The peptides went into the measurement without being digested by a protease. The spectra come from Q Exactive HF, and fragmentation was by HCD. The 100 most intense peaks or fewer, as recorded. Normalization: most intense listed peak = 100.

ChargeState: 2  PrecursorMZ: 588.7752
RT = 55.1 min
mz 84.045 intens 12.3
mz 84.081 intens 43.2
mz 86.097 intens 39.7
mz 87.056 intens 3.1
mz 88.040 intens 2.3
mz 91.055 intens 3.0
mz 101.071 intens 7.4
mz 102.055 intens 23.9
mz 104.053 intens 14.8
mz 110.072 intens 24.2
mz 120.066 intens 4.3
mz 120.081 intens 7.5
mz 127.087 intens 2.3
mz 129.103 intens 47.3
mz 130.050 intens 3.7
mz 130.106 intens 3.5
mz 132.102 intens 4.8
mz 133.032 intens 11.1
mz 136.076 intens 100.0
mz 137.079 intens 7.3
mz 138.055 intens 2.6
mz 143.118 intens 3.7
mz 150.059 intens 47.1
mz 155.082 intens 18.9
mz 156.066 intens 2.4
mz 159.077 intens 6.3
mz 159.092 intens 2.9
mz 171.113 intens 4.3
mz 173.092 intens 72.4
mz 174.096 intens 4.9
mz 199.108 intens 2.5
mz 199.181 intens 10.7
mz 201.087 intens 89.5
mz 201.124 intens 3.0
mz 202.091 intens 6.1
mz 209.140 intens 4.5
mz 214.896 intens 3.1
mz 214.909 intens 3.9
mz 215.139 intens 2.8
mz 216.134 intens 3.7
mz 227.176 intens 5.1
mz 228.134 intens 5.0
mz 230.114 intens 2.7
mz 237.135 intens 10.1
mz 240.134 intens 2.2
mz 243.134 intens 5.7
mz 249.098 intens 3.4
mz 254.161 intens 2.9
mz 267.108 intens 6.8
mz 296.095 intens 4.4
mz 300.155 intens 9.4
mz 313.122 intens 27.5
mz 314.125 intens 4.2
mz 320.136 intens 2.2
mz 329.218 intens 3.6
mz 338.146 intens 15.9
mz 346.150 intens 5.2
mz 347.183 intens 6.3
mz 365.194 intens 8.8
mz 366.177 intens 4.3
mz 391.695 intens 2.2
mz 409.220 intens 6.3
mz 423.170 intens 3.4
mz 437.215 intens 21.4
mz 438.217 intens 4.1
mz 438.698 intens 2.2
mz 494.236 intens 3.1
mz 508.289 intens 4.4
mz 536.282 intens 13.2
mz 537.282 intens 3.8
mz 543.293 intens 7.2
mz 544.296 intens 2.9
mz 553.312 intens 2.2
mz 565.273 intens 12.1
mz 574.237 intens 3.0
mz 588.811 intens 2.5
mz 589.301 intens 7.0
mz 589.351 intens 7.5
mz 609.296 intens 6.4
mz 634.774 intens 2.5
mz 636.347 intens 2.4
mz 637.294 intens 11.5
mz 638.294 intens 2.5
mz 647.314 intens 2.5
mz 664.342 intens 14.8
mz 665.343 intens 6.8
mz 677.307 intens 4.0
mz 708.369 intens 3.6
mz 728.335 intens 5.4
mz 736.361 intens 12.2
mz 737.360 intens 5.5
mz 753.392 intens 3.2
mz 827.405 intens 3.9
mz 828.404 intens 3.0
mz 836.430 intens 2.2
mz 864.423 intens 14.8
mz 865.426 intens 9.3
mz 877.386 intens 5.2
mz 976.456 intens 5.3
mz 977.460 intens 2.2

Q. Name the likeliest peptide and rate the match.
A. AEVAEHVQYM, probability 99%

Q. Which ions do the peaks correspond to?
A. imm E-18 = 84.045, imm Q = 101.071, imm E = 102.055, imm M = 104.053, imm H = 110.072, imm Y = 136.076, imm Y 13C = 137.079, internal-VA-28 = 143.118, y1 = 150.059, internal-VA = 171.113, a2 = 173.092, a2 13C = 174.096, b2 = 201.087, b2 13C = 202.091, internal-HV-28 = 209.140, internal-VQ = 228.134, internal-HV = 237.135, internal-EH-18 = 249.098, internal-EH = 267.108, b3 = 300.155, y2 = 313.122, y2 13C = 314.125, internal-AEH-18 = 320.136, internal-AEH = 338.146, internal-HVQ = 365.194, internal-EHV = 366.177, y3-18 = 423.170, internal-VAEH = 437.215, internal-VAEH 13C = 438.217, internal-EHVQ = 494.236, a6 = 609.296, b6 = 637.294, b6 13C = 638.294, y5 = 677.307, a7 = 708.369, b7 = 736.361, b7 13C = 737.360, a8 = 836.430, b8 = 864.423, b8 13C = 865.426, y7 = 877.386, y8 = 976.456, y8 13C = 977.460

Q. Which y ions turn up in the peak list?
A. y1, y2, y5, y7 and y8.

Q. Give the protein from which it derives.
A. Geminin (GMNN, O75496), residues 142 to 151.

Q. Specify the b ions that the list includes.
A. b2, b3, b6, b7 and b8.